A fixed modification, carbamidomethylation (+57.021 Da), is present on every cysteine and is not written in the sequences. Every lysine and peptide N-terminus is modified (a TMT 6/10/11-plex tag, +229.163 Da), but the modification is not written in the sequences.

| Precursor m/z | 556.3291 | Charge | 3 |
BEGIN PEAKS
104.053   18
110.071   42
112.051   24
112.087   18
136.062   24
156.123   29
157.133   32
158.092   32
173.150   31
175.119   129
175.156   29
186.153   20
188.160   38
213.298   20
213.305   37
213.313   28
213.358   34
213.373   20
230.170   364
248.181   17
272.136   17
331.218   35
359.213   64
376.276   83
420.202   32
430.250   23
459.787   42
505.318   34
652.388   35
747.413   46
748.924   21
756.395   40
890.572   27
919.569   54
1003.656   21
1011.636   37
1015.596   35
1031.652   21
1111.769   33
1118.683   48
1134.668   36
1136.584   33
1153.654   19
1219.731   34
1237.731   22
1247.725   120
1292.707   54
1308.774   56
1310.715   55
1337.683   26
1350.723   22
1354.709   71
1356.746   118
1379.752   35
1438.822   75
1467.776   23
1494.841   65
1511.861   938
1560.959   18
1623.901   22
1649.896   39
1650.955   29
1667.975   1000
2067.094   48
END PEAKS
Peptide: EANKNFEK
Match probability: 0.90
Molecular formula: C66[13C]12H126N15[15N]3O21; Precursor error: -0.2 ppm; Bond coverage: 5 of 7; Protein: Chloride intracellular channel protein 2 (CLIC2, O15247); Residues: 130-137; Neutral mass: 1665.965 Da; Order not shown by the fragments: N3-N5
Fragment annotation:
230.170  tag ion
331.218  a1
359.213  b1
376.276  y1
430.250  b2
505.318  y2
652.388  y3
1015.596  b5
1219.731  y6-H2O
1237.731  y6
1308.774  y7

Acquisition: Organism(s): Homo sapiens. Recorded for this sample: material: esophageal biopsy; multiplexed: Barrett's esophagus, paired adjacent normal and non-Barrett's control biopsies. Enzyme used for proteolysis: trypsin. Acquisition was done on Q Exactive HF-X. Fragment m/z values are singly charged equivalents where a charge could be assigned, and as recorded otherwise.